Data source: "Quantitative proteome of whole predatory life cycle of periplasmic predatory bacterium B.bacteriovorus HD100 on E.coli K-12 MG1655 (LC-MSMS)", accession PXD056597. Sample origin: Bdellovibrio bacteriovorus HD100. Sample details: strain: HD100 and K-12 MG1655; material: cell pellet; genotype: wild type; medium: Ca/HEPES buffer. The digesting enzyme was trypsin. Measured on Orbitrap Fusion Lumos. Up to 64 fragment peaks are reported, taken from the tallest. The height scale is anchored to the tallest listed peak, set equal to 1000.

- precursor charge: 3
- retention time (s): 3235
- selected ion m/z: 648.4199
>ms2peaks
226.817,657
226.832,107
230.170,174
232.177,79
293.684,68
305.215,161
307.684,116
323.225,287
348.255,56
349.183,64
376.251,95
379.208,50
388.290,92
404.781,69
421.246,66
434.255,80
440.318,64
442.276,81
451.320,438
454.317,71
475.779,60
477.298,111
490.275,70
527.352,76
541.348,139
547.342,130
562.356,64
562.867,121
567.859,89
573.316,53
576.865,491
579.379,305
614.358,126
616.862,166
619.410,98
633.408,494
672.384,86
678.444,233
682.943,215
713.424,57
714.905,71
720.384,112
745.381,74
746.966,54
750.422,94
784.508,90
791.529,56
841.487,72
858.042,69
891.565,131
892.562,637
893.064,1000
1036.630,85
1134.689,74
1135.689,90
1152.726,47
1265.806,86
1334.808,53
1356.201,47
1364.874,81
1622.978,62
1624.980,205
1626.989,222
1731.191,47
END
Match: (+304.21)-AK(+304.21)VSSAIVQK(+304.21) (confident, 99%)
Mods: a TMTpro tag on the N-terminus, a TMTpro tag on K2 and a TMTpro tag on K10 | Elemental formula: C69[13C]21H158N16[15N]6O23 | Theoretical neutral mass: 1942.2397 Da | Error: -0.9 ppm | Intensity explained: 37% | Bond coverage: 8 of 9 | Protein match: A rare lipoprotein A (rlpA, Q6MI39) | Position in protein: 262-271
Peak assignments:
- b(7)(2+), 633.408
- b(6)(2+), 576.865
- y(1), 451.320
- y(2), 579.379
- y(3), 678.444
- b(8)(2+), 682.943
- tag ion, 305.215
- b(5)(2+), 541.348
- int(K(+304.21)VS), 619.410
- b(1), 376.251
- y(8), 1135.689
- y(9)(2+), 784.508
- b(6)-18(2+), 567.859
- b(7), 1265.806
- y(7), 1036.630
- b(8), 1364.874
- b(3)(2+), 454.317
- b(2)(2+), 404.781
- y(2)-17, 562.356
- a(1), 348.255
- y(4), 791.529
- b(9)(2+), 746.966
- b(6), 1152.726